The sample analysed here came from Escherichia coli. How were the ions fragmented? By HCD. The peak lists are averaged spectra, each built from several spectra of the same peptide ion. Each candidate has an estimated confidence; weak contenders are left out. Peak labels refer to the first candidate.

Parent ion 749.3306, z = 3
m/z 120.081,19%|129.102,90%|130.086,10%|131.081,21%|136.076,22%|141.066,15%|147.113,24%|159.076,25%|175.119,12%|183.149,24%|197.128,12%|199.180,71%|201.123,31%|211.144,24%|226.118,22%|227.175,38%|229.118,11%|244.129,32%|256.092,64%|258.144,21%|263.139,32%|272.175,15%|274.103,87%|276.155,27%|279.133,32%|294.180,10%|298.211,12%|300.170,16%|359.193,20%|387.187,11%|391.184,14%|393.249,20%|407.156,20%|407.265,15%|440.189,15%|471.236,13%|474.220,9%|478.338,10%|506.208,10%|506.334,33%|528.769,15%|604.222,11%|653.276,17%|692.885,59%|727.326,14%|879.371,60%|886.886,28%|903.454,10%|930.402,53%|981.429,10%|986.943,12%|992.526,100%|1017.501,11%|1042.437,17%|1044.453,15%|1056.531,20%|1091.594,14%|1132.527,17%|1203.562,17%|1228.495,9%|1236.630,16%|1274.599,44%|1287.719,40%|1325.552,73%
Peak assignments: 147.113 (y1 +K); 276.155 (y2 +E); 391.184 (y3 +D); 506.208 (y4 +D); 653.276 (y5 +F); 879.371 (y7 +PE); 440.189 (y7^2); 1042.437 (y8 +Y); 1228.495 (y10 +GE); 1325.552 (y11 +P); 727.326 (y12^2 +K); 886.886 (y15^2 +GFD); 930.402 (y16^2 +S); 986.943 (y17^2 +L); 1044.453 (y18^2 +D); 159.076 (b2 +AS); 274.103 (b3 +D); 387.187 (b4 +L); 474.220 (b5 +S); 129.102 (y1-H2O); 130.086 (y1-NH3); 258.144 (y2-H2O); 141.066 (b2-H2O); 256.092 (b3-H2O); 131.081 (a2); 359.193 (a4); 201.123 (LS internal); 229.118 (DL internal); 244.129 (DK internal); 407.156 (SGFD internal); 604.222 (PEFDD internal); 120.081 (imm. F); 136.076 (imm. Y)
Sequences that fit:
- ASDLSGFDKPGEYPEFDDEK - almost certain, 99%
Mods: none; Formula: C99H140N22O38; Calculated mass: 2244.9699 Da